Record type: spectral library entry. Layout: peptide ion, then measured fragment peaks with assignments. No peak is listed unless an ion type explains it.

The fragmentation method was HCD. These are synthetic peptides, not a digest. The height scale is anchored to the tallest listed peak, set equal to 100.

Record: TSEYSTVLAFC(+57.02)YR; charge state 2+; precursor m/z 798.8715
102.06 3 imm. E
136.08 6 imm. Y
161.09 5 a2+
171.08 9 b2-H2O+
175.12 4 y1+
189.09 10 b2+
265.12 3 int. EY-CO
293.11 3 int. EY
300.12 27 b3-H2O+
318.13 22 b3+
338.18 6 y2+
380.15 6 int. SEY
453.20 8 a4+
463.18 5 b4-H2O+
481.20 12 b4+
498.21 18 y3+
550.21 4 b5-H2O+
568.22 5 b5+
640.31 2 y10++
645.28 45 y4+
651.26 6 b6-H2O+
669.27 4 b6+
716.32 66 y5+
750.33 12 b7-H2O+
789.87 6 p-H2O++
829.40 100 y6+
863.41 5 b8-H2O+
928.47 35 y7+
934.46 3 b9-H2O+
1029.52 36 y8+
1116.55 58 y9+
1279.61 34 y10+
1408.67 8 y11+
Certainty: 0.99

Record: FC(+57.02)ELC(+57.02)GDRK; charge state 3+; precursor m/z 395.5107
120.08 56 imm. F
129.10 1 y1-H2O+
133.04 5 imm. C(cam)
147.11 1 y1+
152.11 7 y2++
238.14 1 y4++
262.09 2 int. C(+57.02)E-CO
280.11 3 a2+
290.08 6 int. C(+57.02)E
303.21 5 y2+
308.11 9 b2+
318.15 5 y5++
346.49 3 y8+++
374.69 7 y6++
385.15 1 int. C(+57.02)EL-H2O
389.50 2 p-H2O+++
403.16 3 int. C(+57.02)EL
418.24 1 y3+
430.21 24 y7-H2O++
437.15 6 b3+
439.21 38 y7++
475.26 13 y4+
510.22 4 y8-H2O++
510.72 8 y8-NH3++
519.23 100 y8++
550.23 3 b4+
635.29 8 y5+
748.38 4 y6+
Certainty: 0.99

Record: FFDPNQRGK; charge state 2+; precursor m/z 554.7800
120.08 26 imm. F
129.10 4 y1-H2O+
147.11 2 y1+
204.13 3 y2+
263.10 2 int. FD
267.15 57 a2+
295.14 33 b2+
350.20 96 y6++
360.24 3 y3+
398.70 4 y7-H2O++
407.71 71 y7++
410.17 83 b3+
481.25 28 y8++
545.78 15 p-H2O++
546.27 27 p-NH3++
682.36 3 y6-NH3+
699.39 100 y6+
814.42 42 y7+
962.45 2 b8+
Certainty: 0.99